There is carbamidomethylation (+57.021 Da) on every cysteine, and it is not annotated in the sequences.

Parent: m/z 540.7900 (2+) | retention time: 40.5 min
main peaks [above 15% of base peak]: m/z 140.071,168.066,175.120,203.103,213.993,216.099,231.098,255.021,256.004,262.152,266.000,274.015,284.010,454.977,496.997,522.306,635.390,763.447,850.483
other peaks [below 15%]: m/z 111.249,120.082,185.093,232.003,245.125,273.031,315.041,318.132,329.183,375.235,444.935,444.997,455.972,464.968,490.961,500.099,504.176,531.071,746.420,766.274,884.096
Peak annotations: imm(F) = 120.082 | y1+ = 175.120 | a2+ = 203.103 | int SQ = 216.099 | b2+ = 231.098 | y2-NH3+ = 245.125 | y2+ = 262.152 | b3+ = 318.132 | int SQI = 329.183 | y3+ = 375.235 | y4+ = 522.306 | y5+ = 635.390 | y6-NH3+ = 746.420 | y6+ = 763.447 | y7+ = 850.483
Sequence: TESQIFISR
Estimated confidence: almost certain, 99%
Modifications: none
Elemental formula: C47H77N13O16
Theoretical neutral mass: 1079.5611 Da
Explained intensity: 50%
Bond coverage: 7 of 8

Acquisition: The analysed material came from Homo sapiens. Peptides were fragmented with HCD.